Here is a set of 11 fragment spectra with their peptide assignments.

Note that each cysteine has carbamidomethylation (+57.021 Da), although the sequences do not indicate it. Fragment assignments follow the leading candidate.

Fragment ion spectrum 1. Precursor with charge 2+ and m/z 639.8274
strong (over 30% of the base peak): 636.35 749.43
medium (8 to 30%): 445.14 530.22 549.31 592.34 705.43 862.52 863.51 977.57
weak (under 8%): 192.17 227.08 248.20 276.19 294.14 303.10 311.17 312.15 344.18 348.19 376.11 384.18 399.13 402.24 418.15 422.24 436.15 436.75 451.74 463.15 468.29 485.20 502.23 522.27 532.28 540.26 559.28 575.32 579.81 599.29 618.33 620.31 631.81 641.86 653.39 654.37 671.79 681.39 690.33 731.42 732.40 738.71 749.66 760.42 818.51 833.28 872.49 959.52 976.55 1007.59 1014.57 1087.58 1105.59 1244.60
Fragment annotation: 402.24 = y3 +LNR | 549.31 = y4 +F | 636.35 = y5 +S | 749.43 = y6 +L | 862.52 = y7 +I | 976.55 = y8 +N | 1105.59 = y9 +E | 303.10 = b2 +[+42.0106]-ME | 530.22 = b4 +NI | 532.28 = y4-17 | 618.33 = y5-18 | 731.42 = y6-18 | 732.40 = y6-17 | 959.52 = y8-17 | 1087.58 = y9-18 | 399.13 = b3-18 | 502.23 = a4 | 348.19 = internal LSF
Leading candidate: [+42.0106]-MENILSFLNR
ID confidence: 99%
Elemental formula: C56H91N15O17S; Precursor error: -2.8 ppm; Observed mass: 1277.640 Da

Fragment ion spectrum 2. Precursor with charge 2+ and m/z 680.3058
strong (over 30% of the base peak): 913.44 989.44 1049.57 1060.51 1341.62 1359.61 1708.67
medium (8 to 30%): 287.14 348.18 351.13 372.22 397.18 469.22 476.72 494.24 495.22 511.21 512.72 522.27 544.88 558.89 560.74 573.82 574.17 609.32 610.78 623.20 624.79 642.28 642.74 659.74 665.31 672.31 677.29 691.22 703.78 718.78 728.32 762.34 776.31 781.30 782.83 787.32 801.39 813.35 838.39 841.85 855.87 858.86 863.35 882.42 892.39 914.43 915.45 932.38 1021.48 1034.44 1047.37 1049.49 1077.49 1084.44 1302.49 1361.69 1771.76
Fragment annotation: 892.39 = y8 | 989.44 = y9 +P | 495.22 = y9^2 | 560.74 = y10^2 +M | 624.79 = y11^2 +K | 1359.61 = precursor
Leading candidate: [-17.0265]-QKMPEDGLSEDK
ID confidence: 90%
Elemental formula: C56H90N14O23S; Precursor error: -3.9 ppm; Observed mass: 1358.597 Da

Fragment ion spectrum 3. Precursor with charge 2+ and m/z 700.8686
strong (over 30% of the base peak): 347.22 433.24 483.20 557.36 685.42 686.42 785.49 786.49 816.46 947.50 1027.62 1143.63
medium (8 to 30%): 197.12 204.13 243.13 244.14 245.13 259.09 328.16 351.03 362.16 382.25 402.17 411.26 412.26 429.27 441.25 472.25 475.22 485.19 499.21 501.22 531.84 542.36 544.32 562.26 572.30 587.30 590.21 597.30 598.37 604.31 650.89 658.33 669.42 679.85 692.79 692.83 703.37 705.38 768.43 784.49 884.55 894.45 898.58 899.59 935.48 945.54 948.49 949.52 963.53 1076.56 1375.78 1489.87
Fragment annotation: 204.13 = y2 +GK | 433.24 = y5 +AGT | 604.31 = y7 +GN | 703.37 = y8 +V | 816.46 = y9 +L | 947.50 = y10 +M | 1143.63 = y12 +PV | 572.30 = y12^2
Leading candidate: AWPVMLVGNAGTGK
ID confidence: 99%
Elemental formula: C63H101N17O17S; Precursor error: -4.0 ppm; Observed mass: 1399.723 Da

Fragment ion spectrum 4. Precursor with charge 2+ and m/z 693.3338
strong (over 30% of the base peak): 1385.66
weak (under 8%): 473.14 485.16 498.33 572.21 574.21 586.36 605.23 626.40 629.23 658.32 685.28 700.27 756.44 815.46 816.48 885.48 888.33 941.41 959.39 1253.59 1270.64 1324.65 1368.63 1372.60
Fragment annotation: 498.33 = y4 | 626.40 = y6 +GA | 1270.64 = y11 | 888.33 = b8 | 1253.59 = y11-17 | 485.16 = b4-17 | 1385.66 = precursor
Leading candidate: DRDDEEGAPLLR
ID confidence: 90%
Elemental formula: C56H92N18O23; Precursor error: -3.8 ppm; Observed mass: 1384.653 Da

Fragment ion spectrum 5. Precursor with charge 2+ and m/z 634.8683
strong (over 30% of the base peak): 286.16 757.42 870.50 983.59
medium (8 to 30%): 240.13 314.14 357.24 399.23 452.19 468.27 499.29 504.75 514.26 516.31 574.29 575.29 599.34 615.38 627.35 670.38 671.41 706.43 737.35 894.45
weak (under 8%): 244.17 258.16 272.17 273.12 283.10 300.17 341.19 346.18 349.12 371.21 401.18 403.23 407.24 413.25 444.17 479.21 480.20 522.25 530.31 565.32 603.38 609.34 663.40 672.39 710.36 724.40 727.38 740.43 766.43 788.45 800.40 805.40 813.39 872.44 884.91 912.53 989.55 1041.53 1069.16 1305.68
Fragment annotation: 244.17 = y2 +PK | 670.38 = y6 | 757.42 = y7 +S | 870.50 = y8 +I | 983.59 = y9 +I | 286.16 = b2 +VW | 399.23 = b3 +I | 599.34 = b5 +IS | 468.27 = y4-17 | 766.43 = b7-18 | 258.16 = a2 | 273.12 = internal SGQ | 300.17 = internal WI | 413.25 = internal WII
Leading candidate: VWIISGQQLPK
ID confidence: 99%
Elemental formula: C60H97N15O15; Precursor error: -5.4 ppm; Observed mass: 1267.722 Da

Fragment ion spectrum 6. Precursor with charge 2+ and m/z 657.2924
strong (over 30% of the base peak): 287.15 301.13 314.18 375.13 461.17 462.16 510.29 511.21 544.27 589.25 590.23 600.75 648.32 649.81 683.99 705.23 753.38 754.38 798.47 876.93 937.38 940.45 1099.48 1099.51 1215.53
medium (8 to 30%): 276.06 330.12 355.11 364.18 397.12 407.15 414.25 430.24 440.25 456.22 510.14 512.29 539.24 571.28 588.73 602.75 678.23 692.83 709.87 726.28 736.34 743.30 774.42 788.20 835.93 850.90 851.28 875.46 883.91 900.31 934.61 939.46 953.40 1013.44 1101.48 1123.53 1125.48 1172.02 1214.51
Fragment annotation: 510.29 = y4 | 753.38 = y6 +NE | 939.46 = y7 +W | 1099.48 = y8 +C | 1214.51 = y9 +D | 375.13 = b3 +VDC | 736.34 = y6-17
Leading candidate: VDCWNEYLSK
ID confidence: 90%
Elemental formula: C58H84N14O19S; Precursor error: -4.2 ppm; Observed mass: 1312.570 Da

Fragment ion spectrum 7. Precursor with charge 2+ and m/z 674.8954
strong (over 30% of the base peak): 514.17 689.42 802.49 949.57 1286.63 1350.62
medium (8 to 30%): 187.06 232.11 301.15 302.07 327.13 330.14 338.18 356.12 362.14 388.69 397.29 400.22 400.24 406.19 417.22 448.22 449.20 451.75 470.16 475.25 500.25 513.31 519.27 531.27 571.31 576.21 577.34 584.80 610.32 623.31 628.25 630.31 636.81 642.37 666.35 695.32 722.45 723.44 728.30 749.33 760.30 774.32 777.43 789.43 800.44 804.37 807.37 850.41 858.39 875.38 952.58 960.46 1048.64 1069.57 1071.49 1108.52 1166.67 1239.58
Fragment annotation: 689.42 = y6 | 802.49 = y7 +I | 949.57 = y8 +F | 1048.64 = y9 +V | 301.15 = b3 +GKD | 400.22 = b4 +V | 642.37 = b6-18
Leading candidate: GKDVFIIQTISK
ID confidence: 90%
Elemental formula: C62H105N15O18; Precursor error: +0.0 ppm; Observed mass: 1347.776 Da

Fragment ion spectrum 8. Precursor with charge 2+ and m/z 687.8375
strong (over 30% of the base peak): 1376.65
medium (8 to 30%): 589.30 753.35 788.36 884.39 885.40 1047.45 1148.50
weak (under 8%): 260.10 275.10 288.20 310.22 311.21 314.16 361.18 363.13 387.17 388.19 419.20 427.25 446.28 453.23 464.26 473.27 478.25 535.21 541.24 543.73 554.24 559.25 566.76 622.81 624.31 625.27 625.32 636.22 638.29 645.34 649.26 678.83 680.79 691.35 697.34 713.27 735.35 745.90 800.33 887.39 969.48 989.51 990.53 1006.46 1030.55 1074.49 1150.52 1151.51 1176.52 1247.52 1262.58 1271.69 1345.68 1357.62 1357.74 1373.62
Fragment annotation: 624.31 = y5 | 753.35 = y6 +E | 884.39 = y7 +M | 1047.45 = y8 +Y | 1148.50 = y9 +T | 735.35 = y6-18 | 473.27 = b4-18
Leading candidate: LLTYMETAYNR
ID confidence: 99%
Elemental formula: C61H95N15O19S; Precursor error: -3.3 ppm; Observed mass: 1373.660 Da

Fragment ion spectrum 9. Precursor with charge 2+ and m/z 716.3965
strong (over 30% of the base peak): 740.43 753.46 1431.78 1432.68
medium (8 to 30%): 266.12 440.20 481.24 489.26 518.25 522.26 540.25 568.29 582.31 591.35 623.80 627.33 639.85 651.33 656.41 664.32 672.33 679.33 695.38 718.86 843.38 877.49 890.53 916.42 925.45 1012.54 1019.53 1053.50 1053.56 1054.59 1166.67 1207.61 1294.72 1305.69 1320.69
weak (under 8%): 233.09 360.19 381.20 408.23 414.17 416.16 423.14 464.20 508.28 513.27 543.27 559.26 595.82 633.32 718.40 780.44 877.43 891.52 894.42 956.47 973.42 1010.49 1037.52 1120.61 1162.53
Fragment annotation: 656.41 = y6 | 753.46 = y7 +P | 890.53 = y8 +H | 1166.67 = y10 +LY | 1294.72 = y11 +Q | 679.33 = b5 | 651.33 = a5 | 1431.78 = precursor
Leading candidate: HQLYHPALPSLR
ID confidence: 90%
Elemental formula: C66H102N20O16; Precursor error: +0.1 ppm; Observed mass: 1430.778 Da

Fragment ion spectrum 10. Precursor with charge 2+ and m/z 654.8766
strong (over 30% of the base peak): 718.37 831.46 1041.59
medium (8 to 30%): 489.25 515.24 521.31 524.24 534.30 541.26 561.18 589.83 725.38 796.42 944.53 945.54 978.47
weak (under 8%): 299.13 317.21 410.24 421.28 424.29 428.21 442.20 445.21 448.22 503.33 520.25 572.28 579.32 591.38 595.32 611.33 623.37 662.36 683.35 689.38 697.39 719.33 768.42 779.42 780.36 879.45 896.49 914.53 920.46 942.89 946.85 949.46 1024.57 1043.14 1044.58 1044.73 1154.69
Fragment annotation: 718.37 = y7 | 831.46 = y8 +L | 944.53 = y9 +L | 1041.59 = y10 +P | 521.31 = y10^2 | 1154.69 = y11 +L | 591.38 = b6 | 1024.57 = y10-17
Leading candidate: GPLPLLGQSEAVK
ID confidence: 90%
Elemental formula: C59H101N15O18; Precursor error: -4.8 ppm; Observed mass: 1307.739 Da

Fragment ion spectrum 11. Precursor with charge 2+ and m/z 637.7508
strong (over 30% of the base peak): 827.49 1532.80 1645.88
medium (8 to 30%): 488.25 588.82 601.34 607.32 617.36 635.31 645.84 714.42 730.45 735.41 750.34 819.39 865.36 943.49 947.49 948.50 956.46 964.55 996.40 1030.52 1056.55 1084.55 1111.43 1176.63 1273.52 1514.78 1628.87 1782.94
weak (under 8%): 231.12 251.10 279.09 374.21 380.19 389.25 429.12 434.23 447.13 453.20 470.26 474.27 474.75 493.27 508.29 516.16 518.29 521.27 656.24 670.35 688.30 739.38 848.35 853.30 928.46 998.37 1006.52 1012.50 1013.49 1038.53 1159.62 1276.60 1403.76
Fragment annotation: 434.23 = y3 +WTK | 521.27 = y4 +S | 635.31 = y5 +N | 750.34 = y6 +D | 865.36 = y7 +D | 996.40 = y8 +M | 1111.43 = y9 +D | 279.09 = b2 +YD | 251.10 = a2
Leading candidate: YDMDDNSWTK
ID confidence: 99%
Elemental formula: C54H75N13O21S; Precursor error: -4.0 ppm; Observed mass: 1273.487 Da

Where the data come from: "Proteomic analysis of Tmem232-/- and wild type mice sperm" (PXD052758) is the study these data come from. Sample: Mus musculus. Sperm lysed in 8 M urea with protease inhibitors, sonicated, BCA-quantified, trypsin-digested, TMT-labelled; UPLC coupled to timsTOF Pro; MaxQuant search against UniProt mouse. Digestion protease: trypsin. The instrument used was timsTOF Pro. Fragment peaks have been charge-reduced to 1+ wherever their charge could be determined.